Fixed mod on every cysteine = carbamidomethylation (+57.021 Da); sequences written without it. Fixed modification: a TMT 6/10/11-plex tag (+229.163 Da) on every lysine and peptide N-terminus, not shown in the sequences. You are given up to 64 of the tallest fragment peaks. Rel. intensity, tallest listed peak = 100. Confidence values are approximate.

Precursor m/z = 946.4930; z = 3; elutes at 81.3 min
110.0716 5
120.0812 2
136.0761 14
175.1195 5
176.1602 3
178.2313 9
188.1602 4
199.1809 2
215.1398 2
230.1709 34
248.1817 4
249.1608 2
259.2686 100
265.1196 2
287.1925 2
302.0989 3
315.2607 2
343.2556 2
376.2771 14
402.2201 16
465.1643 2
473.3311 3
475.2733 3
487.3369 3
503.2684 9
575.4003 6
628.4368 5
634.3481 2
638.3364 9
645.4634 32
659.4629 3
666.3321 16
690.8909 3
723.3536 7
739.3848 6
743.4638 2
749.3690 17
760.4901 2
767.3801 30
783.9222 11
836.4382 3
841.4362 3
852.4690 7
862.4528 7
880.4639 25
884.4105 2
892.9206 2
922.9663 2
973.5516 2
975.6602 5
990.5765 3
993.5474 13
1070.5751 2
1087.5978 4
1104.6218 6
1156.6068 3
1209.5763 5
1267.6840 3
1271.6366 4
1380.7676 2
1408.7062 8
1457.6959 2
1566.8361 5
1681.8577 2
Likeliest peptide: GDTYTIIYN(deam)GELYNTEDLRK
ID confidence: near certain
Close rivals: n/a
Modifications: deamidation on N9
Chemical formula: C121[13C]8H199N27[15N]2O42
Precursor neutral mass: 2836.457 Da
Order not fixed by the main ion series: G10-E11, T15-E16, L18-R19
Marked peaks: 376.2771: y1; 645.4634: y3; 760.4901: y4; 990.5765: y6; 1104.6218: y7; 1267.6840: y8; 634.3481: y8(2+); 1380.7676: y9; 690.8909: y9(2+); 1566.8361: y11; 783.9222: y11(2+); 1681.8577: y12; 841.4362: y12(2+); 922.9663: y13(2+); 287.1925: b1; 402.2201: b2; 503.2684: b3; 666.3321: b4; 767.3801: b5; 880.4639: b6; 993.5474: b7; 1156.6068: b8; 1271.6366: b9; 1457.6959: b11; 628.4368: y3-NH3; 743.4638: y4-NH3; 973.5516: y6-NH3; 1087.5978: y7-NH3; 749.3690: b5-H2O; 862.4528: b6-H2O; 475.2733: a3; 638.3364: a4; 739.3848: a5; 852.4690: a6; 215.1398: TI internal; 265.1196: TY internal; 302.0989: N(deam)GE internal; 465.1643: YN(deam)GE internal; 136.0761: Y immonium; 230.1709: whole tag

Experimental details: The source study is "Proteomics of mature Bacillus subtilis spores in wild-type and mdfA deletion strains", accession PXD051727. Taxonomy: Bacillus subtilis PY79. Enzyme: trypsin. Analysis was carried out on Orbitrap Fusion.